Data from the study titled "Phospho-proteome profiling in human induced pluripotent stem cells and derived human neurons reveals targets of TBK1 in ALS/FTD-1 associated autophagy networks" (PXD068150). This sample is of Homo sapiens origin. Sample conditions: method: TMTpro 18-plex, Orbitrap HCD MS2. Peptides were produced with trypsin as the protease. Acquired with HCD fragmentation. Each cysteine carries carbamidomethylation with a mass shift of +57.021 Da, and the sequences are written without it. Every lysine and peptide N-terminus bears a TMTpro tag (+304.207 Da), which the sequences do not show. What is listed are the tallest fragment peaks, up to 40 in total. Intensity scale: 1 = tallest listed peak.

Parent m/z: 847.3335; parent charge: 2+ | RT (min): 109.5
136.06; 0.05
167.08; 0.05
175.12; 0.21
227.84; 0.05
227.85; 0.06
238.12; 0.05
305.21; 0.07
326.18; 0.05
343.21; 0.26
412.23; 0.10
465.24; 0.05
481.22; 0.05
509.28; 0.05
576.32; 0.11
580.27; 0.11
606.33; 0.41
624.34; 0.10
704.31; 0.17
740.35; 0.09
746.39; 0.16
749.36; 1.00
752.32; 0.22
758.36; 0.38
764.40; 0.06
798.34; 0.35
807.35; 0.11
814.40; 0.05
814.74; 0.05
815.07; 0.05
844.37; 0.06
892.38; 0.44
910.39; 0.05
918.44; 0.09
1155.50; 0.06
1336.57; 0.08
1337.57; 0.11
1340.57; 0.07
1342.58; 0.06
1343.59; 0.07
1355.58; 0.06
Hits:
* CDGDAS[Phospho]PPS[Phospho]PAR [very high, 99%]
Molecular formula: C56[13C]7H103N17[15N]2O29P2S
Calculated mass: 1692.6541 Da
Protein: Histone RNA hairpin-binding protein (SLBP, Q14493)
Position in protein: 15-26
Order taken from the database: G3-D4, A5-S6, P7-S9, P10-A11
Peak annotations: 175.12 is y1+ | 305.21 is intact tag | 326.18 is y3-NH3+ | 343.21 is y3+ | 412.23 is y4-H3PO4+ | 465.24 is b1+ | 509.28 is y5-H3PO4+ | 580.27 is b2+ | 606.33 is y6-H3PO4+ | 704.31 is y6+ | 752.32 is b4+ | 798.34 is precursor-H3PO4++ | 844.37 is y8-H3PO4+ | 892.38 is b6-H3PO4+